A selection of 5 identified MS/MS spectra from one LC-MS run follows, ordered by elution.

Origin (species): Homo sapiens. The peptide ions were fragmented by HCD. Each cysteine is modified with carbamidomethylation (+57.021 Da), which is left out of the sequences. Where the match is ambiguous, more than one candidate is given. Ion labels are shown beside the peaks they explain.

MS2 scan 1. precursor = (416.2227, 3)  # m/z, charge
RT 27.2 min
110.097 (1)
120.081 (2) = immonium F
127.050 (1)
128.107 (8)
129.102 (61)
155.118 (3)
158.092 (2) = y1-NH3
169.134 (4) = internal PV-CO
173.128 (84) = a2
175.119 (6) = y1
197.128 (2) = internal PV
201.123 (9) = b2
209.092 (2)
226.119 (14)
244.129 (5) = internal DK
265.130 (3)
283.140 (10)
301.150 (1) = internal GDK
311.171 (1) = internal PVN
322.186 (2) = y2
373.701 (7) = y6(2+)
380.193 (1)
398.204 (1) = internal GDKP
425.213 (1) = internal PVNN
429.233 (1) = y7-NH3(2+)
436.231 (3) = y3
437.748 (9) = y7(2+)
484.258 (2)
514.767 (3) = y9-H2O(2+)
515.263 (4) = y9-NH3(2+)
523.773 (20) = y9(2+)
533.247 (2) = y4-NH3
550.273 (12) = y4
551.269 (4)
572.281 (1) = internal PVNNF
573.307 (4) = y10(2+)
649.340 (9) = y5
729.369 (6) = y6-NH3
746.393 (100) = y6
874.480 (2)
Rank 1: TVGDKPVNNFR
Posterior probability: 99%
Modifications: none | Monoisotopic mass: 1245.6466 Da | Precursor mass error: -0.3 ppm | Explained intensity: 73% | Neutral mass: 1245.646 Da

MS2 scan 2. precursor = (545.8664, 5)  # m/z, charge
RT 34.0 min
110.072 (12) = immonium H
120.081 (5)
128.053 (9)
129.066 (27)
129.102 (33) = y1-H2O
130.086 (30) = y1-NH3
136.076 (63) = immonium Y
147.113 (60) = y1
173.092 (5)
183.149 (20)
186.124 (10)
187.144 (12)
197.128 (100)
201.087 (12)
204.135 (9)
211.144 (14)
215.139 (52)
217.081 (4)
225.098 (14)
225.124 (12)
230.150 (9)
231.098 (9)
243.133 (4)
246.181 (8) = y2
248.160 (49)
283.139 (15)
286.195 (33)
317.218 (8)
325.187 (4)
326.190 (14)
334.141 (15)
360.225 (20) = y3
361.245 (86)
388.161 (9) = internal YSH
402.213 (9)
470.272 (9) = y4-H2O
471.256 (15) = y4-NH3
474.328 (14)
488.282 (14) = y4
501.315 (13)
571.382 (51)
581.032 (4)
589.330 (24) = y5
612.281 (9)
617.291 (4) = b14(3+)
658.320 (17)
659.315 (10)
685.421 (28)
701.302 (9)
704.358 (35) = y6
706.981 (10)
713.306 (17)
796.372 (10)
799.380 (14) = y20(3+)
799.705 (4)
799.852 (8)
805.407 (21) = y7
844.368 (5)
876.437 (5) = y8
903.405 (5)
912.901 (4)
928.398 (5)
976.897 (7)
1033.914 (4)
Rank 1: [Acetyl]-MRRDVKEIYSHMTCATDTQNVK
Posterior probability: 90%
Modifications: acetylation on the N-terminus | Monoisotopic mass: 2724.2782 Da | Precursor mass error: +6.4 ppm | Explained intensity: 32% | Neutral mass: 2724.296 Da

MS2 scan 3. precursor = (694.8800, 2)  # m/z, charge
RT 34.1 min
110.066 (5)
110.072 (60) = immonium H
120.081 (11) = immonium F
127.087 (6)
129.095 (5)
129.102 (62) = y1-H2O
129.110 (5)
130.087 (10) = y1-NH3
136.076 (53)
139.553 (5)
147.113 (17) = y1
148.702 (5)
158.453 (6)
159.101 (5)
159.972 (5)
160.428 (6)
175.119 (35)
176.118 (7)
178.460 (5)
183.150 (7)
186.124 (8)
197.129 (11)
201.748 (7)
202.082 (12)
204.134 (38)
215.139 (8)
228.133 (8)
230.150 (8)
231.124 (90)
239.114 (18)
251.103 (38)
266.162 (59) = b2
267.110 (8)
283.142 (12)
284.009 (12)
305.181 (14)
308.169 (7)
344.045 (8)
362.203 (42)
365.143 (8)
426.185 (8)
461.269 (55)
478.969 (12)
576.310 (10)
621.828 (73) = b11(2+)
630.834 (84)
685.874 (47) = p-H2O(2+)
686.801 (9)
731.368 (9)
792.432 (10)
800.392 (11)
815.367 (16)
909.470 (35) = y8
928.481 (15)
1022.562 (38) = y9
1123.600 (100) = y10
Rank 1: HKTLKSSQNFAK
Posterior probability: 90%
Modifications: none | Monoisotopic mass: 1387.7572 Da | Precursor mass error: -8.5 ppm | Explained intensity: 40% | Neutral mass: 1387.745 Da

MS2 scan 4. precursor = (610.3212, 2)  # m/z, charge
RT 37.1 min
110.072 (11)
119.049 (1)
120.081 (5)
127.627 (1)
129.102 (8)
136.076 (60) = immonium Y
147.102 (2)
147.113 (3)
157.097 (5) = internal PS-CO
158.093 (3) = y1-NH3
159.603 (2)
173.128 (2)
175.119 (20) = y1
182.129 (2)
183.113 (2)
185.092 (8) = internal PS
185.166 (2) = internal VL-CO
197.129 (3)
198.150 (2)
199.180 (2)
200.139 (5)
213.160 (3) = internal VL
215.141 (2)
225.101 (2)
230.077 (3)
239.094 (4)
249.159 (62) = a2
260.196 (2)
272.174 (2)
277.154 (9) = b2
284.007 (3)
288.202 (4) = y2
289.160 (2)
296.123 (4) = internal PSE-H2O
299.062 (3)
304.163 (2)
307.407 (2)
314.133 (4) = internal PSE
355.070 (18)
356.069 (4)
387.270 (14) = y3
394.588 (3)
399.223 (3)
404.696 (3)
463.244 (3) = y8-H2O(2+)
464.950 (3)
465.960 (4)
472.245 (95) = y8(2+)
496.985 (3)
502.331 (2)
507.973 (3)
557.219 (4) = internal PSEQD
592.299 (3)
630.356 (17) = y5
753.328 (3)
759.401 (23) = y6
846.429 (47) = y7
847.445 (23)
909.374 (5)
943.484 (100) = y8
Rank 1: YLPSEQDVLR
Posterior probability: 99%
Modifications: none | Monoisotopic mass: 1218.6245 Da | Precursor mass error: +2.8 ppm | Explained intensity: 75% | Neutral mass: 1218.628 Da

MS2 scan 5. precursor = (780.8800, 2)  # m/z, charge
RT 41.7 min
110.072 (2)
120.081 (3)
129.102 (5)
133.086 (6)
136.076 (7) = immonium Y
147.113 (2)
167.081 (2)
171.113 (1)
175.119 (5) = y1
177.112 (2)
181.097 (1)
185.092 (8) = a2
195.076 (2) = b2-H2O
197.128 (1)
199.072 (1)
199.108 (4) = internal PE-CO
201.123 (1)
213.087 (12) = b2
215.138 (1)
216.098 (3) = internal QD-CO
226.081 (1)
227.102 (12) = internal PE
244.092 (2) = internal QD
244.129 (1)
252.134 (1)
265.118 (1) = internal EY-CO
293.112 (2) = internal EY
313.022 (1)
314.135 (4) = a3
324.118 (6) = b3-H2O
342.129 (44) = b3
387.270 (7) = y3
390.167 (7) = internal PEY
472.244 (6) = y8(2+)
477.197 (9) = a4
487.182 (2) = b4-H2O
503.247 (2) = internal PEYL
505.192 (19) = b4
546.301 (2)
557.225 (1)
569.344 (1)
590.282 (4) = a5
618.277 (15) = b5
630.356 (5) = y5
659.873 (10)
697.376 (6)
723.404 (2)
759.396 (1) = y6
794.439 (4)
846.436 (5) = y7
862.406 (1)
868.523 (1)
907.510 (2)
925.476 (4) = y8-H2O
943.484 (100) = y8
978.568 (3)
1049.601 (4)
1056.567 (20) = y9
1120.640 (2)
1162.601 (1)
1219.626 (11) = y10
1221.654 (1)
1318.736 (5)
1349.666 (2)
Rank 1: DPEYLPSEQDVLR
Posterior probability: 99%
Modifications: none | Monoisotopic mass: 1559.7468 Da | Precursor mass error: -0.8 ppm | Explained intensity: 80% | Neutral mass: 1559.745 Da